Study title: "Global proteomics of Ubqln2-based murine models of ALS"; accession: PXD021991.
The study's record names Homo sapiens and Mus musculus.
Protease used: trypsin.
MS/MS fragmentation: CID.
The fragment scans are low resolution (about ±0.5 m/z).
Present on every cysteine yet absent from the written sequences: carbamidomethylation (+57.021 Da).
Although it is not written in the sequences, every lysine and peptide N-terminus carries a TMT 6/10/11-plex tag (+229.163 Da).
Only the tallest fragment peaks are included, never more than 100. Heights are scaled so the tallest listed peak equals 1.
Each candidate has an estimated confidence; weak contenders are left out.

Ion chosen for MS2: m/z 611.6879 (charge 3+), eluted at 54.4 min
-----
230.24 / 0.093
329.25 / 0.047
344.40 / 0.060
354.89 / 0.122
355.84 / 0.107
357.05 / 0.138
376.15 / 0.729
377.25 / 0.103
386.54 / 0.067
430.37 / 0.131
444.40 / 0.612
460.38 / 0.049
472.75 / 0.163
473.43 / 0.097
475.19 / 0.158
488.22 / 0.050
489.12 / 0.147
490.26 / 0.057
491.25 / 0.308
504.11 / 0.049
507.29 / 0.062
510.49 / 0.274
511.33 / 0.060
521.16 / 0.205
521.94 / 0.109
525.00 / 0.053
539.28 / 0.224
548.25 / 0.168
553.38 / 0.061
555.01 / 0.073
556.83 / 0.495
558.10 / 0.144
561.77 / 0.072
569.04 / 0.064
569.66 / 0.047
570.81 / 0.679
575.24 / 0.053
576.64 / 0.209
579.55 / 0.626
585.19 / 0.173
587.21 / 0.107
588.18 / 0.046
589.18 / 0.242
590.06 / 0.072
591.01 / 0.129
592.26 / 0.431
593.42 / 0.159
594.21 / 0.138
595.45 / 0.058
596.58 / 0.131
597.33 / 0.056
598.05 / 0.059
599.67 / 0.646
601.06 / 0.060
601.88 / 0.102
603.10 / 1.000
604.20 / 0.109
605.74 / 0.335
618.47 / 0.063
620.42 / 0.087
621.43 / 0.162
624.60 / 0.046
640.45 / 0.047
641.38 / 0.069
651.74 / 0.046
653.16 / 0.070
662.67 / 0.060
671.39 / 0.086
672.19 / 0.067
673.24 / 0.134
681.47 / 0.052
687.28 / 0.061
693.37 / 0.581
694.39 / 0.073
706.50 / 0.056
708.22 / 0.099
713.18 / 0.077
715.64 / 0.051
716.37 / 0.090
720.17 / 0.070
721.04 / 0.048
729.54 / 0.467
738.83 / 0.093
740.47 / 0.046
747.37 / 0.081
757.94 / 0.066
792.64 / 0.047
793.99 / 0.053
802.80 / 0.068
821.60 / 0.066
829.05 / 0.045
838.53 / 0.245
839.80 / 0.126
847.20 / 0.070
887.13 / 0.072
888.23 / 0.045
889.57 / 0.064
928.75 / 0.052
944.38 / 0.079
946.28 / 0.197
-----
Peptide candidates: {"RLTSAEGPVTTDK": "99%"}
Mods: only the fixed ones; Molecular formula: C73[13C]8H139N19[15N]2O26; Monoisotopic mass: 1832.0409 Da; Matched intensity: 34%; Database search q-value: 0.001; Protein match: Rho family-interacting cell polarization regulator 2 (Ripor2, Q80U16); Residues: 579-591; Species: Mus musculus; Neutral mass: 1832.042 Da; Residues the ladder does not order: R1-S4, A5-E6
Ion assignments:
376.15: y1
491.25: y2
592.26: y3
693.37: y4
687.28: b4
444.40: b6++
944.38: b7
472.75: b7++
521.16: b8++
570.81: b9++
621.43: b10++
729.54: b12++
575.24: y3-NH3
605.74: prec-H2O+++
377.25: y1 iso1
593.42: y3 iso1
694.39: y4 iso1